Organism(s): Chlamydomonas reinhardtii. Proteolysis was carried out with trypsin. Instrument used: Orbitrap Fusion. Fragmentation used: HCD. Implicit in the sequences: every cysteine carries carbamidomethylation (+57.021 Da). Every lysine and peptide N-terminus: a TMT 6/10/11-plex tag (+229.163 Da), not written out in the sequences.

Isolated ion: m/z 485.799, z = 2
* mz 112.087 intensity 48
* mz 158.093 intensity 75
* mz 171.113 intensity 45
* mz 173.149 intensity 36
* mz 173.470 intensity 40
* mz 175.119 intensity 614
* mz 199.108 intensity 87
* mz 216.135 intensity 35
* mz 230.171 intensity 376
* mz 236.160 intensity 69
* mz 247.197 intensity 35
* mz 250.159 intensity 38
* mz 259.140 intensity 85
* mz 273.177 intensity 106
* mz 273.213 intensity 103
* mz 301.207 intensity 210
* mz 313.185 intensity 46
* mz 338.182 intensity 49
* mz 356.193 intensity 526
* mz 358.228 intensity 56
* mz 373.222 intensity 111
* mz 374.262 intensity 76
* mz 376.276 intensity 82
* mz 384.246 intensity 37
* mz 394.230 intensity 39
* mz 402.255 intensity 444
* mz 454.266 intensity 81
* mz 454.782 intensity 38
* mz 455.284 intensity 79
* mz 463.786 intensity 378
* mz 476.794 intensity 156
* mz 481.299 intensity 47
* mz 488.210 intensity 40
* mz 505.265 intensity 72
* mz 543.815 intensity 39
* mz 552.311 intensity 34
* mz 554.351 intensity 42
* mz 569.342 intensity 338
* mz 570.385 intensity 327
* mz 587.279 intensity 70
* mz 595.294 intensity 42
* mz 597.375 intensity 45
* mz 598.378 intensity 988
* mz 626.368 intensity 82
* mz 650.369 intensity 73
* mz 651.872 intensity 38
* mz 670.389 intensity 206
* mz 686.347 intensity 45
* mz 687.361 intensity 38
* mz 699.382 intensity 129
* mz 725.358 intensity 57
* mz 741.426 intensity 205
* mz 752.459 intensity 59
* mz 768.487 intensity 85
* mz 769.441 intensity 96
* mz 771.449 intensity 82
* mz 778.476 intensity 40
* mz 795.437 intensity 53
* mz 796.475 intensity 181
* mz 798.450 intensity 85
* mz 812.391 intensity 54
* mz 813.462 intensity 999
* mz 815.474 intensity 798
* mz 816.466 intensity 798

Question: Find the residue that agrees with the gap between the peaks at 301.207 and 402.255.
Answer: Difference 101.048, in line with threonine (T) (residue mass 101.048).

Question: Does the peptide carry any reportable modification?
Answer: No, none to report.

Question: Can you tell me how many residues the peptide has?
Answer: Residue count: 7.

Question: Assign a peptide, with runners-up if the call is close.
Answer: ATPVPTR
Conf.: 90%

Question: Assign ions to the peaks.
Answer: 598.378: b(4); 175.119: y(1); 356.193: y(3)-NH3; 402.255: b(2); 230.171: tag ion; 569.342: y(5); 570.385: a(4); 301.207: b(1); 670.389: y(6); 796.475: b(6); 476.794: precursor-H2O++; 373.222: y(3); 273.213: a(1); 199.108: int. TP; 768.487: a(6); 259.140: y(2)-NH3; 374.262: a(2); 158.093: y(1)-NH3; 112.087: imm(R-NH3); 481.299: b(3)-H2O; 171.113: int. TP-CO; 384.246: b(2)-H2O; 552.311: y(5)-NH3

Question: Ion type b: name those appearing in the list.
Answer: b1, b2, b4 and b6.